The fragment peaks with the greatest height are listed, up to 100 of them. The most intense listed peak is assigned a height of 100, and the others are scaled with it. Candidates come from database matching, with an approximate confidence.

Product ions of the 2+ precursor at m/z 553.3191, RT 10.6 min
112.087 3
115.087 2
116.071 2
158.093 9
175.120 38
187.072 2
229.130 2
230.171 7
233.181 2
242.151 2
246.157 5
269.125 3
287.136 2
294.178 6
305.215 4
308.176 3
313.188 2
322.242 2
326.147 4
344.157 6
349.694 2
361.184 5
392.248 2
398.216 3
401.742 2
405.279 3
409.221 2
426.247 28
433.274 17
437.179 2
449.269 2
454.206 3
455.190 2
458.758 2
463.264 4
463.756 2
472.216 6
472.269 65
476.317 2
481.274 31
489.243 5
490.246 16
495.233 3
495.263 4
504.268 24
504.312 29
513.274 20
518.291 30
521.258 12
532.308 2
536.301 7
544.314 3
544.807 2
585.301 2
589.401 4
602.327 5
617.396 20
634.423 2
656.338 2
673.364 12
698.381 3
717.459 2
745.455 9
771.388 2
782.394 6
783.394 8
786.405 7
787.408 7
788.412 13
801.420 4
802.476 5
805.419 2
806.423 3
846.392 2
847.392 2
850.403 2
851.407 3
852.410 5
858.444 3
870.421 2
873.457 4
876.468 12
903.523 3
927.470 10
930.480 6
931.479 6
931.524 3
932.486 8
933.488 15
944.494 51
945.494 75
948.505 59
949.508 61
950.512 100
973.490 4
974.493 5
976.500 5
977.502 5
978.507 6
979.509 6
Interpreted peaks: 112.087 [imm(R-NH3)]; 158.093 [y1-NH3]; 175.120 [y1]; 287.136 [y2-NH3]; 305.215 [intact tag]; 344.157 [y3-NH3]; 361.184 [y3]; 405.279 [a1]; 433.274 [b1]; 472.216 [y4-NH3]; 476.317 [a2]; 489.243 [y4]; 504.312 [b2]; 544.314 [parent-H2O++]; 544.807 [parent-NH3++]; 585.301 [y5-NH3]; 589.401 [a3]; 602.327 [y5]; 617.396 [b3]; 656.338 [y6-NH3]; 673.364 [y6]; 717.459 [a4]; 745.455 [b4]; 802.476 [b5]; 903.523 [a6]; 931.524 [b6]
Candidates, best first:
1. (+304.21)-QALQGER [0.99]
Modified residues: a TMTpro tag on the N-terminus | Molecular formula: C40[13C]7H81N13[15N]2O15 | Calculated mass: 1104.6212 Da | Mass error: +2.2 ppm | From protein: Neurofilament light polypeptide (Nefl, P08551) | Location: 158-164 | Species: Mus musculus | Neutral mass: 1104.624 Da | Order not shown by the fragments: none

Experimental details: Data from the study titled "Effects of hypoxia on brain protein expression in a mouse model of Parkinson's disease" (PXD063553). The analysed material came from Mus musculus. Sample details: strain: C57BL/6J; material: substantia nigra; extract: phosphopeptide enrichment (Fe-NTA); method: TMTpro multiplex, Orbitrap LC-MS/MS; mixed conditions: alpha-synuclein monomer or preformed fibril injection, normoxia (21% oxygen) or hypoxia (11% oxygen). The protease used was trypsin. The fragments were produced by HCD.